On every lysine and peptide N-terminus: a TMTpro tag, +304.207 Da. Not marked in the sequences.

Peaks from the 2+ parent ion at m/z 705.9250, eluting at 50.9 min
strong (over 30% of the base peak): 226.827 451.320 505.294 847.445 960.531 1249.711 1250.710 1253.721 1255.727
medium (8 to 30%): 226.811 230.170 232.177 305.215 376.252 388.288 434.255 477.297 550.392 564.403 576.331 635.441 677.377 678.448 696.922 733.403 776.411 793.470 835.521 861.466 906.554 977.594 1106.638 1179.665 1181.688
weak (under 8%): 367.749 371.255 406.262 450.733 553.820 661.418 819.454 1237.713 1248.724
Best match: EAAEAALK (95%)
Formula: C50[13C]14H109N11[15N]4O19 | Error: -1.5 ppm | Share of listed intensity explained: 43% | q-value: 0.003 | Species: Bdellovibrio bacteriovorus
Peak labels:
tag ion	305.215
a1	406.262
b1	434.255
y1	451.320
a2	477.297
b2	505.294
y2	564.403
b3	576.331
y3	635.441
prec-H2O^2+	696.922
b5	776.411
a6	819.454
y5	835.521
b6	847.445
y6	906.554
b7	960.531
y7	977.594

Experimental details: Sample from Bdellovibrio bacteriovorus HD100. Sample conditions: strain: HD100 and K-12 MG1655; material: cell pellet; genotype: wild type; medium: Ca/HEPES buffer. The enzyme used for digestion was trypsin. The instrument used was Orbitrap Fusion Lumos.